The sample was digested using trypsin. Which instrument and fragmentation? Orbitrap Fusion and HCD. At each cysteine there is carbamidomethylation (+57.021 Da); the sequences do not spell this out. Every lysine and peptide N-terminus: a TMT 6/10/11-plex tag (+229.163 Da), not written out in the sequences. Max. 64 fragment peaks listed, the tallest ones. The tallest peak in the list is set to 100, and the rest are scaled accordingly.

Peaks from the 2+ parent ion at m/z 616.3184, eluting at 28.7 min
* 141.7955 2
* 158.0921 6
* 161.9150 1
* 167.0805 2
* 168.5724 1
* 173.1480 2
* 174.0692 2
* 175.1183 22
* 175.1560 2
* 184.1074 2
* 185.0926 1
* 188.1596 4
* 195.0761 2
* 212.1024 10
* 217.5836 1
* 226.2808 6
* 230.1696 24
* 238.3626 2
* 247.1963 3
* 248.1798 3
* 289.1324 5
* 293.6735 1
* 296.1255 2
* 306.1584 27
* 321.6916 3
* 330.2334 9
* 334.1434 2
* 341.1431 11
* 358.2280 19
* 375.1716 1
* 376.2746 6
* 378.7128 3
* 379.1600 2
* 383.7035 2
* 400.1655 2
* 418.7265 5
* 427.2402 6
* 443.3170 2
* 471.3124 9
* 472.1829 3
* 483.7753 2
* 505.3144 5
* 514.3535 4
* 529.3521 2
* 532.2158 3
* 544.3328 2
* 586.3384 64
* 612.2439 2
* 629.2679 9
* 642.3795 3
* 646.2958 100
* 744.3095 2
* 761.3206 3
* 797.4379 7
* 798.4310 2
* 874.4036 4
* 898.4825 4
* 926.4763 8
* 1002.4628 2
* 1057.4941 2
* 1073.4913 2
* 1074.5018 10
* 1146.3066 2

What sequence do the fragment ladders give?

The precursor, m/z 616.3184 with charge state 2+, has neutral mass 1230.622 Da.

y ions read from the C-terminal end; the starting point is water plus a proton (19.018):
y1 175.1183: +156.1005 = R
y2 306.1584: +131.0401 = M
y? 646.2958: +340.1374 = residues not identified by this step
y? 761.3206: +115.0248 = D
y? 874.4036: +113.0830 = L/I
Subtracting the last y ion from MH+: 357.23 = Q with the terminal +229.16

b ladder (N-terminus first), start = proton (1.007):
b1 358.2280: +357.2207 = Q with the terminal +229.16
b2 471.3124: +113.0844 = L/I
b3 586.3384: +115.0260 = D
b5 797.4379: +211.0995 = maybe N + P; order not shown
b6 926.4763: +129.0384 = E
Remaining mass between the last b ion and MH+ - H2O: 287.14 = maybe M + R, or T + W; order not shown

Reading, N- to C-terminus: QLD<211.0995>EMR (unresolved stretches are given as masses). Read L as L or I.

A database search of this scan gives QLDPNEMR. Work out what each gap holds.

211.0995: PN, 211.096 by calculation
Peptide mass: 1230.623 Da (calculated).

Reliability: 99%
Explained peaks:
  158.0921 y1-17
  175.1183 y1
  184.1074 internal PN-28
  212.1024 internal PN
  230.1696 whole tag
  289.1324 y2-17
  306.1584 y2
  330.2334 a1
  341.1431 internal PNE
  358.2280 b1
  443.3170 a2
  471.3124 b2
  472.1829 internal PNEM
  532.2158 y4-17
  586.3384 b3
  629.2679 y5-17
  646.2958 y5
  761.3206 y6
  797.4379 b5
  874.4036 y7
  898.4825 a6
  926.4763 b6